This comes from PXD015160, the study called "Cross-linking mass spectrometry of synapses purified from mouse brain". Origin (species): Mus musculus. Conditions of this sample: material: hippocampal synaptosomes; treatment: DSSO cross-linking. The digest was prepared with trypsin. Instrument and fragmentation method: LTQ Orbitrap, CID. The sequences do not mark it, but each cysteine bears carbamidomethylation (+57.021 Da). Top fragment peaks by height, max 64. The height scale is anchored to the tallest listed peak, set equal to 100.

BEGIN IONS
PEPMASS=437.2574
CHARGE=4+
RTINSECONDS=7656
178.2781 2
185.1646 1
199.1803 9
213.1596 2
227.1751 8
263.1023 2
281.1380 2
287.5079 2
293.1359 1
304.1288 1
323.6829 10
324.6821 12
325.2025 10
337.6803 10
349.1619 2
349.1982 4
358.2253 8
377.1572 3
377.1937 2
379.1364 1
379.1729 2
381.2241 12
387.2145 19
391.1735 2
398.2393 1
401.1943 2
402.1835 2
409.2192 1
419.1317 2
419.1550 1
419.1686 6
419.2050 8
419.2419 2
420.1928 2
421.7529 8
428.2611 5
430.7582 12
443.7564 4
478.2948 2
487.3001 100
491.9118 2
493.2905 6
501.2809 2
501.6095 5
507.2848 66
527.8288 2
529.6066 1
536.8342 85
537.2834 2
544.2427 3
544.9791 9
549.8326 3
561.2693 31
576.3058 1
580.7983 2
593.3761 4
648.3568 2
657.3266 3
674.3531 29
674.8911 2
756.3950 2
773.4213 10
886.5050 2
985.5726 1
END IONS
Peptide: LLGNM[Dioxidation]IVIVLGHHLGK [high, 90%]
PTMs: dioxidation on M5; Monoisotopic mass: 1745.0022 Da; Mass error: -1.0 ppm; Share of listed intensity explained: 76%; Order not fixed by the main ion series: G3-N4, G11-K16
What each peak is: int(IV-28) at 185.1646 | a2 at 199.1803 | int(IV) at 213.1596 | b2 at 227.1751 | y8^3 at 287.5079 | y6^2 at 324.6821 | y9^3 at 325.2025 | y10^3 at 358.2253 | y7^2 at 381.2241 | b4 at 398.2393 | y8^2 at 430.7582 | y9^2 at 487.3001 | y14^3 at 507.2848 | y10^2 at 536.8342 | b5-17 at 544.2427 | y15^3 at 544.9791 | b5 at 561.2693 | y11^2 at 593.3761 | y6 at 648.3568 | b6-17 at 657.3266 | b6 at 674.3531 | y12^2 at 674.8911 | b7-17 at 756.3950 | b7 at 773.4213 | b8 at 886.5050 | b9 at 985.5726